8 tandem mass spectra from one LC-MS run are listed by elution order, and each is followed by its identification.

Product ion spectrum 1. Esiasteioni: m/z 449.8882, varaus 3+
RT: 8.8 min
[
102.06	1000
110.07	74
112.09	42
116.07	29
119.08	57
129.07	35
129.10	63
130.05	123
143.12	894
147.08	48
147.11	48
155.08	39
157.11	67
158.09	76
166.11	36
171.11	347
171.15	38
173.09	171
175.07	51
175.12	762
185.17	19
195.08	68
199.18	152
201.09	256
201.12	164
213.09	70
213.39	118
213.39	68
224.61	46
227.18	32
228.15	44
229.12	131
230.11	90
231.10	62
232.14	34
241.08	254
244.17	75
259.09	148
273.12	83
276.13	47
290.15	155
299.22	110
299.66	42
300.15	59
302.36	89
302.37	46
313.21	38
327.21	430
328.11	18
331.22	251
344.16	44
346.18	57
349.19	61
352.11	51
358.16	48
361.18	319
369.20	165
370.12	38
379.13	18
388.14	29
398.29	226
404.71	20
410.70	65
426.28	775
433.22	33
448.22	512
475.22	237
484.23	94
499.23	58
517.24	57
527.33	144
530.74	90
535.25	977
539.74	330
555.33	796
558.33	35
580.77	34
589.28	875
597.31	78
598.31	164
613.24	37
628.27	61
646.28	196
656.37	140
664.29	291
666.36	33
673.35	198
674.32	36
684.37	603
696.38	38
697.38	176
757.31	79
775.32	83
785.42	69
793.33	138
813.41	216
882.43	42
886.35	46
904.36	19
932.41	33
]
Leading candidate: RAVVEEESSADR, 99%
Monoisotopic mass: 1346.6426 Da; Precursor mass error: +0.1 ppm; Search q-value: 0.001; Order not fixed by the main ion series: R1-A2
Explained peaks:
- y1, 175.12
- y2, 290.15
- y3, 361.18
- y4, 448.22
- y4^2+, 224.61
- y5, 535.25
- y6, 664.29
- y7, 793.33
- b2, 228.15
- b3, 327.21
- b4, 426.28
- b5, 555.33
- b6, 684.37
- b7, 813.41
- y1-18, 157.11
- y1-17, 158.09
- y2-17, 273.12
- y3-17, 344.16
- y5-18, 517.24
- y6-18, 646.28
- y7-18, 775.32
- y8-18, 904.36
- b6-18, 666.36
- b8-18, 882.43
- a3, 299.22
- a4, 398.29
- a5, 527.33
- a6, 656.37
- a7, 785.42
- parent^2+, 674.32
- internal AV-28, 143.12
- internal SS-28, 147.08
- internal AV, 171.11
- internal SS, 175.07
- internal VE-28, 201.12
- internal VE, 229.12
- internal EE-28, 231.10
- internal EE-18, 241.08
- internal EE, 259.09
- internal VEE, 358.16
- internal EEE-18, 370.12
- internal EEE, 388.14
- immonium E, 102.06
- immonium R-17, 112.09
Another precursor seems to contribute: AEVLDHGR (2+, m/z 448.73): b2 201.09, y2 232.14, b3 300.15, y3 369.20, y4 484.23, y5 597.31, y6 696.38

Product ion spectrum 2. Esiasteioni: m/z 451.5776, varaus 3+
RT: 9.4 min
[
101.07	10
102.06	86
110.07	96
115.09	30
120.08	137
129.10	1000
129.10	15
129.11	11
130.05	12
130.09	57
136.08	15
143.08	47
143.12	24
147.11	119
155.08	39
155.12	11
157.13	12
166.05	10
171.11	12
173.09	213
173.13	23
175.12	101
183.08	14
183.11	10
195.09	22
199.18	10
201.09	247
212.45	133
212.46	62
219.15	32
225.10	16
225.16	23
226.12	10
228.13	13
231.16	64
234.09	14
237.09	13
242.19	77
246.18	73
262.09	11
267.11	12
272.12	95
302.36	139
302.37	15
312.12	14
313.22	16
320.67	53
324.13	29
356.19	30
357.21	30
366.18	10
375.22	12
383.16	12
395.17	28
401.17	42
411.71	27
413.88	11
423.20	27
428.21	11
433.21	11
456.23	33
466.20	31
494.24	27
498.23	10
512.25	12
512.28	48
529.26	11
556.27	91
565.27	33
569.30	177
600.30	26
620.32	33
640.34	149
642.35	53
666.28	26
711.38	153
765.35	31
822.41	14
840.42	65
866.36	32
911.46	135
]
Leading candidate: LKAEAEAAGHEVK, 99%
Monoisotopic mass: 1351.7096 Da; Precursor mass error: +1.0 ppm; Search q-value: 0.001; From protein: Probable alpha-L-glutamate ligase (rimK, Q5ZYF8); Order not fixed by the main ion series: none
Explained peaks:
- y1, 147.11
- y2, 246.18
- y3, 375.22
- y4, 512.28
- y5, 569.30
- y6, 640.34
- y6^2+, 320.67
- y7, 711.38
- y7^2+, 356.19
- y8, 840.42
- y9, 911.46
- y9^2+, 456.23
- y11^2+, 556.27
- y12^2+, 620.32
- y12^3+, 413.88
- b2, 242.19
- b3, 313.22
- b6, 642.35
- y1-18, 129.10
- y1-17, 130.09
- y3-18, 357.21
- y8-18, 822.41
- y8-18^2+, 411.71
- b2-17, 225.16
- internal AEA, 272.12
- internal GHE, 324.13
- internal HEV, 366.18
- internal AGHE, 395.17
- internal AEAE, 401.17
- internal GHEV, 423.20
- immonium E, 102.06
- immonium H, 110.07

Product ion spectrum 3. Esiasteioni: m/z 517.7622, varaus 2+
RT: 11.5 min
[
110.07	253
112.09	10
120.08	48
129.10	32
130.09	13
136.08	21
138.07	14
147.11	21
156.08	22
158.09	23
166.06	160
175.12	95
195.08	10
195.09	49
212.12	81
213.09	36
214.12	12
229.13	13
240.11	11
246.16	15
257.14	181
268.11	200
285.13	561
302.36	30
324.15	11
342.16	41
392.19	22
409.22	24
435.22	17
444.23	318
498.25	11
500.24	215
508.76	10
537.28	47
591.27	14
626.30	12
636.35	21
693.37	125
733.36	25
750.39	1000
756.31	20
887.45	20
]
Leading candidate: FHGGVQYAR, 99%
Monoisotopic mass: 1033.5094 Da; Precursor mass error: +0.5 ppm; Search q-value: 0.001; Order not fixed by the main ion series: none
Explained peaks:
- y1, 175.12
- y2, 246.16
- y3, 409.22
- y4, 537.28
- y5, 636.35
- y6, 693.37
- y7, 750.39
- y8, 887.45
- y8^2+, 444.23
- b2, 285.13
- b3, 342.16
- b5, 498.25
- b6, 626.30
- y1-17, 158.09
- y2-17, 229.13
- y3-17, 392.19
- y7-17, 733.36
- b3-18, 324.15
- a2, 257.14
- parent-18^2+, 508.76
- internal HG, 195.09
- internal GGV, 214.12
- immonium H, 110.07
- immonium R-17, 112.09
- immonium F, 120.08
- immonium Y, 136.08

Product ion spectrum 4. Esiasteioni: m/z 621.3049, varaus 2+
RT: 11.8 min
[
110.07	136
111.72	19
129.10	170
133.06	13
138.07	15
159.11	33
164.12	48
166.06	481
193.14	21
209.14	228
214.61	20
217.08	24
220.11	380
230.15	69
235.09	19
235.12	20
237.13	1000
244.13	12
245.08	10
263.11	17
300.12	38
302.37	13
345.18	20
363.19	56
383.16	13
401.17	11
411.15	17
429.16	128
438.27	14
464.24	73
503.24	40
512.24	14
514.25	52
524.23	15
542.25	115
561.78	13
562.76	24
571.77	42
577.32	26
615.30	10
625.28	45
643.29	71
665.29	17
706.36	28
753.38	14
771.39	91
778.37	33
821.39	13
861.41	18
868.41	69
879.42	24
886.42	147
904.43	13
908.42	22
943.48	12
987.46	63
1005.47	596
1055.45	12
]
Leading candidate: VHPSDEITKDT, 99%
Monoisotopic mass: 1240.5935 Da; Precursor mass error: +1.4 ppm; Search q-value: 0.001; Order not fixed by the main ion series: none
Explained peaks:
- y2, 235.09
- y3, 363.19
- y4, 464.24
- y5, 577.32
- y6, 706.36
- y7, 821.39
- y8, 908.42
- y9, 1005.47
- y9^2+, 503.24
- y10^2+, 571.77
- b2, 237.13
- b6, 665.29
- b7, 778.37
- b8, 879.42
- b10^2+, 561.78
- y2-18, 217.08
- y3-18, 345.18
- y9-18, 987.46
- y10-18^2+, 562.76
- b8-18, 861.41
- a2, 209.14
- internal TK, 230.15
- internal HP, 235.12
- internal KD, 244.13
- internal DE, 245.08
- internal PSD, 300.12
- internal PSDE, 429.16
- internal PSDEI, 542.25
- internal PSDEIT, 643.29
- immonium H, 110.07

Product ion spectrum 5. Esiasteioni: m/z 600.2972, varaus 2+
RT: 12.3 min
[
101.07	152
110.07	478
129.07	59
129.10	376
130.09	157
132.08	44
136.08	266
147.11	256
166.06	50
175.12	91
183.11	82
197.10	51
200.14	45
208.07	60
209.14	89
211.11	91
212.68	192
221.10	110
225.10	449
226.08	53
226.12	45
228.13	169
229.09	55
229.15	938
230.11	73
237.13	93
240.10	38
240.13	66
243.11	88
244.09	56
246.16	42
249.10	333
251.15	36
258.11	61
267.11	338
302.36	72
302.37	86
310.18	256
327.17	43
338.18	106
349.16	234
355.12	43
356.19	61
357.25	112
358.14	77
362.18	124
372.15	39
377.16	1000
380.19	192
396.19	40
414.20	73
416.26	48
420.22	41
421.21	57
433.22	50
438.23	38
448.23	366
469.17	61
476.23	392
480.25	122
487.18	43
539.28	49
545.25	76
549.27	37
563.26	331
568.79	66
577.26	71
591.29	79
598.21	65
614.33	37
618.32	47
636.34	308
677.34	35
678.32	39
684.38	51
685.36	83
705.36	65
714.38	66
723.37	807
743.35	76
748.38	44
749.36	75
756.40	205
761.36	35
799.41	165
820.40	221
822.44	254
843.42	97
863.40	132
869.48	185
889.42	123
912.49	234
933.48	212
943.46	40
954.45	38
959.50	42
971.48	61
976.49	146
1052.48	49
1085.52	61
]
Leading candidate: EHLAAM[Oxidation]DQLR, 99%
Monoisotopic mass: 1198.5765 Da; Precursor mass error: +2.8 ppm; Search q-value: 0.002; From protein: Protein translocase subunit SecA (secA, Q5ZVH7); Order not fixed by the main ion series: E1-H2, M6-D7, Q8-L9
Explained peaks:
- y1, 175.12
- y3, 416.26
- y5, 678.32
- y6, 749.36
- y7, 820.40
- y8, 933.48
- b2, 267.11
- b3, 380.19
- y5-64, 614.33
- y6-64, 685.36
- y7-64, 756.40
- y8-64, 869.48
- b2-18, 249.10
- b3-18, 362.18
- b4-18, 433.22
- parent-18^2+, 591.29
- immonium Q, 101.07
- immonium H, 110.07

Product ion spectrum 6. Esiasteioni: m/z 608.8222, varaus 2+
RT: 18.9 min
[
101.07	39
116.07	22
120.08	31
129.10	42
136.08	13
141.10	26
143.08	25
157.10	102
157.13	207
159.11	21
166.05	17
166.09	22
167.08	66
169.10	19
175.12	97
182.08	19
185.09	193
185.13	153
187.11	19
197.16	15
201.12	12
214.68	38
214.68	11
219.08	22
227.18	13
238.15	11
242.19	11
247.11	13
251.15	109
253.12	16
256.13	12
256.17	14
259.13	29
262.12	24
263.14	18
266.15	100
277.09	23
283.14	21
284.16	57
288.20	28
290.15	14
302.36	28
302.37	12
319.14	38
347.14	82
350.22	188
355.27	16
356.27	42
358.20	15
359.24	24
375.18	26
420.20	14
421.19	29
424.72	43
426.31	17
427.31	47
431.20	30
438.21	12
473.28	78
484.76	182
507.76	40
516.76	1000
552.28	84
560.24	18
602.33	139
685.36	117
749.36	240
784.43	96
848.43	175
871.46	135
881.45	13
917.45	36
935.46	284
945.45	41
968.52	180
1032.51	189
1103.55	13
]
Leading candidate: IAPSVM[Oxidation]ENALR, 99%
Monoisotopic mass: 1215.6282 Da; Precursor mass error: +1.4 ppm; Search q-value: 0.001; Order not fixed by the main ion series: none
Explained peaks:
- y1, 175.12
- y2, 288.20
- y3, 359.24
- y4, 473.28
- y5, 602.33
- y6, 749.36
- y6^2+, 375.18
- y7, 848.43
- y7^2+, 424.72
- y8, 935.46
- y9, 1032.51
- y9^2+, 516.76
- y10, 1103.55
- y10^2+, 552.28
- b2, 185.13
- y6-64, 685.36
- y7-64, 784.43
- y8-64, 871.46
- y8-18, 917.45
- y9-64, 968.52
- y9-64^2+, 484.76
- y9-18^2+, 507.76
- a2, 157.13
- internal AP-28, 141.10
- internal PS-28, 157.10
- internal SV-28, 159.11
- internal PS-18, 167.08
- internal AP, 169.10
- internal PS, 185.09
- internal SV, 187.11
- internal VM[Oxidation], 247.11
- internal APS, 256.13
- internal PSV-18, 266.15
- internal M[Oxidation]E, 277.09
- internal PSV, 284.16
- internal PSVM[Oxidation], 431.20
- internal PSVM[Oxidation]E, 560.24

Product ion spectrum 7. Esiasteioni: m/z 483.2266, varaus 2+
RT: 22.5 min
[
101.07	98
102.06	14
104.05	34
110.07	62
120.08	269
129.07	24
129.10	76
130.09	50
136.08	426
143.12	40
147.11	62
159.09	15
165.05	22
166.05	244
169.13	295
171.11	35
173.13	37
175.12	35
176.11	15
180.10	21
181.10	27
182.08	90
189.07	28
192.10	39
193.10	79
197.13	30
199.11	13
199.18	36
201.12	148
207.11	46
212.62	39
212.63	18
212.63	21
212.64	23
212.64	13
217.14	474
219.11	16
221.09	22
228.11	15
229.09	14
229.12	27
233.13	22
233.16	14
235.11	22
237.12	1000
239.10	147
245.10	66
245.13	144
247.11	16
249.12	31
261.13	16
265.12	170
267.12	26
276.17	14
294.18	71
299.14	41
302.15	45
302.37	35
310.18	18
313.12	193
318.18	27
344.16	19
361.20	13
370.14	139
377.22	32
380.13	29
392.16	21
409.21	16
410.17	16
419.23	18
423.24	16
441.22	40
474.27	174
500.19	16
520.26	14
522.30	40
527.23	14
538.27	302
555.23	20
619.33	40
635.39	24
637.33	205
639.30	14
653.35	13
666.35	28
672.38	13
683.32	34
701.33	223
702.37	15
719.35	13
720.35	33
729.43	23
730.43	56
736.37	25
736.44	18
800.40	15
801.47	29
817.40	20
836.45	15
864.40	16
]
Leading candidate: TYYPM[Oxidation]FK, 99%
Monoisotopic mass: 964.4364 Da; Precursor mass error: +2.3 ppm; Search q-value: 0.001; From protein: Phosphatidylcholine synthase (pcsA, Q5ZV56); Order not fixed by the main ion series: none
Explained peaks:
- y1, 147.11
- y2, 294.18
- y3, 441.22
- y4, 538.27
- y5, 701.33
- y6, 864.40
- b2, 265.12
- y1-18, 129.10
- y1-17, 130.09
- y2-18, 276.17
- y3-64, 377.22
- y4-64, 474.27
- y4-18, 520.26
- y4-17^2+, 261.13
- y5-64, 637.33
- y6-64, 800.40
- b2-18, 247.11
- b3-18, 410.17
- a2, 237.12
- internal PM[Oxidation]F, 392.16
- internal YPM[Oxidation]F, 555.23
- immonium M, 104.05
- immonium F, 120.08
- immonium Y, 136.08

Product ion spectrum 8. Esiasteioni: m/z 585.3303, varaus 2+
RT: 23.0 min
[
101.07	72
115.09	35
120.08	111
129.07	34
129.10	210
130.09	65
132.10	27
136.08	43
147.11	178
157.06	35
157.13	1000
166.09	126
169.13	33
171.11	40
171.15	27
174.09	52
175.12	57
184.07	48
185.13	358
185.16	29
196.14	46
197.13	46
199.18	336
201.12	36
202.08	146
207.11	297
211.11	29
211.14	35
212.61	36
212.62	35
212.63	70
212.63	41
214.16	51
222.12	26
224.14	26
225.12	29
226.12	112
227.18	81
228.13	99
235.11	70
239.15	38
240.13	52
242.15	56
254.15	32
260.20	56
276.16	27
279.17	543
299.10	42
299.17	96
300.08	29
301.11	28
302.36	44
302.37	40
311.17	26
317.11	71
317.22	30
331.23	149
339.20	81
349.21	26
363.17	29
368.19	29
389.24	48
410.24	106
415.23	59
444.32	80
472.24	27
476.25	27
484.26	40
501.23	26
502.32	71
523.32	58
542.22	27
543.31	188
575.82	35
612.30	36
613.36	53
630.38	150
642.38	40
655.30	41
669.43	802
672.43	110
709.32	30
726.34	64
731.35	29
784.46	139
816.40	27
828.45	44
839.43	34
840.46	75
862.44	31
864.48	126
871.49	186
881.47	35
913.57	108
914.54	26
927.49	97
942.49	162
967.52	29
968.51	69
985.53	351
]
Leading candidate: ALNSDPQIALK, 99%
Monoisotopic mass: 1168.6452 Da; Precursor mass error: +0.7 ppm; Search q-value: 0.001; Order not fixed by the main ion series: A1-L2, P6-Q7
Explained peaks:
- y1, 147.11
- y2, 260.20
- y3, 331.23
- y4, 444.32
- y6, 669.43
- y7, 784.46
- y8, 871.49
- y9, 985.53
- b2, 185.13
- b3, 299.17
- b5, 501.23
- b7, 726.34
- b8, 839.43
- y1-18, 129.10
- y1-17, 130.09
- y9-18, 967.52
- y9-17, 968.51
- y9-18^2+, 484.26
- b4-18, 368.19
- b7-17, 709.32
- a2, 157.13
- internal NS-28, 174.09
- internal NS-18, 184.07
- internal NS, 202.08
- internal QI-28, 214.16
- internal PQ, 226.12
- internal LN, 228.13
- internal QI, 242.15
- internal NSD-18, 299.10
- internal NSD, 317.11
- internal PQI, 339.20
- internal PQIA, 410.24
- internal PQIAL, 523.32
- immonium Q, 101.07

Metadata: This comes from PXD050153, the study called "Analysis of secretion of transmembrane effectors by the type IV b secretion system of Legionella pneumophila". Sample organism: Legionella pneumophila. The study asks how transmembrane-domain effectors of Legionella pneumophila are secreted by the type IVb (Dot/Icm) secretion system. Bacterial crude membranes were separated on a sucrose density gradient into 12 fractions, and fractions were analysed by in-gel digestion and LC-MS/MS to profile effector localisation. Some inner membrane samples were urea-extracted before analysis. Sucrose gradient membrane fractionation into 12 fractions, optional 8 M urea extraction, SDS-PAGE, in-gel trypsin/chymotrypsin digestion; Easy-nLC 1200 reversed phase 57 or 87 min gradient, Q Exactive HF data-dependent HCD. The proteins were cleaved with trypsin. Note that fragmentation was by HCD.